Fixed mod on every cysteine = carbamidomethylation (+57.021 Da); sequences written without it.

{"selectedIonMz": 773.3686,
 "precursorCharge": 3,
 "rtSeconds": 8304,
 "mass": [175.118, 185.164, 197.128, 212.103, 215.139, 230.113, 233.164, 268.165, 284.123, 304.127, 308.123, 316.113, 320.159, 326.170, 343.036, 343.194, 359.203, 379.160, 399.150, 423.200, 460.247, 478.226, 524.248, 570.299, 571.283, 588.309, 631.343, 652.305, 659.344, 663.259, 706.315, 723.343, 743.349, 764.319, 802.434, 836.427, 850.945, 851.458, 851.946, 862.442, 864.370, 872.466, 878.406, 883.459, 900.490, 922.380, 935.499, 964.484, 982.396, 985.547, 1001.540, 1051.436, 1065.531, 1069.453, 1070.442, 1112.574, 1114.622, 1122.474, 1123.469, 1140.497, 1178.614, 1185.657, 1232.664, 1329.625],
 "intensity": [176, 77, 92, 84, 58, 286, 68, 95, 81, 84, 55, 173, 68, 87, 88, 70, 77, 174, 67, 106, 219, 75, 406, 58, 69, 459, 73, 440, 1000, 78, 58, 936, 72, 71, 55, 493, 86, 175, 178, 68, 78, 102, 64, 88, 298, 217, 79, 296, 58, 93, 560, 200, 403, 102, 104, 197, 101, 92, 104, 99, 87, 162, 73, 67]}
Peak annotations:
* 175.12 = y(1) +R
* 423.20 = y(3) +TM[Oxidation]
* 212.10 = y(3)(2+)
* 524.25 = y(4) +T
* 652.31 = y(5) +Q
* 723.34 = y(6) +A
* 836.43 = y(7) +L
* 964.48 = y(8) +Q
* 1065.53 = y(9) +T
* 1178.61 = y(10) +I
* 379.16 = b(4)
* 478.23 = b(5) +V
* 922.38 = b(9)
* 359.20 = y(3)-64
* 460.25 = y(4)-64
* 588.31 = y(5)-64
* 659.34 = y(6)-64
* 706.32 = y(6)-17
* 900.49 = y(8)-64
* 1001.54 = y(9)-64
* 1114.62 = y(10)-64
* 1185.66 = y(11)-64
* 304.13 = b(3)-18
* 1051.44 = b(10)-18
* 1122.47 = b(11)-18
* 197.13 = int(IT-18)
* 215.14 = int(IT)
* 230.11 = int(TQ)
* 308.12 = int(SYG)
* 316.11 = int(EDA)
* 320.16 = int(YGV)
* 343.19 = int(ITQ)
* 1123.47 = b(11)-18 M+1
Putative IDs:
- ASYGVEDAEFAITQLAQTTM[Oxidation]R	0.99
Modifications: oxidation on M20
Molecular formula: C99H156N26O36S
Calculated mass: 2317.0896 Da
Error: -2.4 ppm

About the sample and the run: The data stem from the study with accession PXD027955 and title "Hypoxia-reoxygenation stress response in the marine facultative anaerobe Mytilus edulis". The sample originates from Mytilus edulis. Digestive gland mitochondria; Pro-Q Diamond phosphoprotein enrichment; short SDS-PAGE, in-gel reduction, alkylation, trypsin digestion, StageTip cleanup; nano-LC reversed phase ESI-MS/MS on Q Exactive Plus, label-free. Sample conditions: material: digestive gland mitochondria; extract: phosphoprotein enrichment; treatment: hypoxia-reoxygenation (10 min anoxia, 15 min reoxygenation). The digestion used trypsin.